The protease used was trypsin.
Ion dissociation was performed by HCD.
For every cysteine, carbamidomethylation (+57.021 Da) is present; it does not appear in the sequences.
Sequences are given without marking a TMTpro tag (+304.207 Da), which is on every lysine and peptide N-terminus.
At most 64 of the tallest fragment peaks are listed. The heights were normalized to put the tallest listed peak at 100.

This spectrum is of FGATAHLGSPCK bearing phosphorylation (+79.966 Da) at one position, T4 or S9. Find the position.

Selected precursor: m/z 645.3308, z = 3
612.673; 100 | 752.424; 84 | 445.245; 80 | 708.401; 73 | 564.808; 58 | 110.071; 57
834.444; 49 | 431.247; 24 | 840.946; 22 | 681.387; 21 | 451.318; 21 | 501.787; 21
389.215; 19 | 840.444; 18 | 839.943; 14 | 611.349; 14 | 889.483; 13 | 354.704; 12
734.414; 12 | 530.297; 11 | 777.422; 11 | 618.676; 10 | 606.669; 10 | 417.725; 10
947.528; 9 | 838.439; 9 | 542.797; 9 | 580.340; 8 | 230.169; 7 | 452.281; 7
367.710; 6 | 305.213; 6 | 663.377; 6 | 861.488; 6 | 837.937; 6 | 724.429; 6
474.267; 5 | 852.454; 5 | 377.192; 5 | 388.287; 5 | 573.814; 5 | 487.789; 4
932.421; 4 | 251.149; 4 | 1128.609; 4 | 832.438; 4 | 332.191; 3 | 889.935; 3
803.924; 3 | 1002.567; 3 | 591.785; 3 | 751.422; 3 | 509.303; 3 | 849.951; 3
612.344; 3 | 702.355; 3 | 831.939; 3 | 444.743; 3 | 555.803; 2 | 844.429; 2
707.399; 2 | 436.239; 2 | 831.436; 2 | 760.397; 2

The residue carrying it is S9: FGATAHLGS[Phospho]PCK. With the modification on S9 there is a fit to b6++ at 445.245, b4 at 681.387 and b5 at 752.424; with it on T4 there is not.

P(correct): 99%
Peak labels: {"y1": 451.318, "y2": 611.349, "y3": 708.401, "y3++": 354.704, "y5": 932.421, "y7++": 591.785, "b1": 452.281, "b2": 509.303, "b3": 580.340, "b4": 681.387, "b5": 752.424, "b6": 889.483, "b6++": 445.245, "b7": 1002.567, "b7++": 501.787, "b8++": 530.297, "y4-H3PO4": 777.422, "y4-H3PO4++": 389.215, "y5-H3PO4": 834.444, "y5-H3PO4++": 417.725, "y6-H3PO4": 947.528, "y6-H3PO4++": 474.267, "y7-H3PO4++": 542.797, "b4-H2O": 663.377, "b5-H2O": 734.414, "b6-H2O++": 436.239, "b9-H3PO4": 1128.609, "b9-H3PO4++": 564.808, "a5": 724.429, "a6": 861.488, "precursor-H3PO4+++": 612.673, "int. HL": 251.149, "imm H": 110.071, "intact tag": 305.213}